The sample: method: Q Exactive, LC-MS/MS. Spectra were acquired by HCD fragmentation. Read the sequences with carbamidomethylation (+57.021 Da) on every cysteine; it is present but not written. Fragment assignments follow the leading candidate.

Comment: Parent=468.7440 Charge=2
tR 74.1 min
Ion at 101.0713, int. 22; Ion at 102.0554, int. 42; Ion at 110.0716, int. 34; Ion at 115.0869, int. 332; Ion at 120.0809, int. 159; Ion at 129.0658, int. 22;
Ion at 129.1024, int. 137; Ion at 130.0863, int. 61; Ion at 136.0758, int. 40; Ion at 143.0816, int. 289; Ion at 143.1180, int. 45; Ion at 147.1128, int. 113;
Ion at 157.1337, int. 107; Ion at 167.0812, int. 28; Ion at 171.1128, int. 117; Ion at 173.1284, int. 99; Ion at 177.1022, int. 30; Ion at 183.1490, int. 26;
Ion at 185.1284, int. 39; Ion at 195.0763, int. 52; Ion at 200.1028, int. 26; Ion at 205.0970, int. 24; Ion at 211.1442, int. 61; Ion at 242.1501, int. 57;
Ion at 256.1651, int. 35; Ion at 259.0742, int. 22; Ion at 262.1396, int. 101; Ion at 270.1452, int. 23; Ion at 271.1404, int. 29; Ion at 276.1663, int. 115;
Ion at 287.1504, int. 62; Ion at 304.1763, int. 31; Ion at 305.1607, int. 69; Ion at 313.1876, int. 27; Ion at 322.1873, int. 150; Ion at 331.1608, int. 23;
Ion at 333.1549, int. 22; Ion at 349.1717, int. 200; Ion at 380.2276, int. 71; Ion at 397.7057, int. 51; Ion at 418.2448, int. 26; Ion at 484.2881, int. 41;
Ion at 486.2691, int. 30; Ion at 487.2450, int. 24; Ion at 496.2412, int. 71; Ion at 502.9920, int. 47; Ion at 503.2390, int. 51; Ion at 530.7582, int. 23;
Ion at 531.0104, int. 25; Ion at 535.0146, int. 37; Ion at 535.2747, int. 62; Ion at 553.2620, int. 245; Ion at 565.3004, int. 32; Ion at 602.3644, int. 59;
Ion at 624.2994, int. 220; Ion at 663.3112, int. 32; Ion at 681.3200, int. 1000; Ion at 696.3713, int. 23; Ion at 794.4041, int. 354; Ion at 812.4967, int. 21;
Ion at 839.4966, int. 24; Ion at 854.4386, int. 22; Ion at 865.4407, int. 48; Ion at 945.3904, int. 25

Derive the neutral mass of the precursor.
935.473 Da, from (m/z − 1.00728) × 2.

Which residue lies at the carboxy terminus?
Lysine, written K.

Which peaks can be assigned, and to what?
ion	m/z
y1	147.1128
y2	262.1396
y3	349.1717
y4	496.2412
y5	553.2620
y6	624.2994
y7	681.3200
y8	794.4041
y8²⁺	397.7057
y9	865.4407
b2	143.0816
b3	256.1651
b4	313.1876
y1-H2O	129.1024
y1-NH3	130.0863
y3-H2O	331.1608
y7-H2O	663.3112
a2	115.0869
GA-CO internal	101.0713
GA internal	129.0658
LG-CO internal	143.1180
AL-CO internal	157.1337
LG internal	171.1128
GF-CO internal	177.1022
AL internal	185.1284
GF internal	205.0970
ALG internal	242.1501
GAGF internal	333.1549
imm(F)	120.0809

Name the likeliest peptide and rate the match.
1) AALGAGFSDK	99%

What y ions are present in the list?
y1, y2, y3, y4, y5, y6, y7, y8 and y9.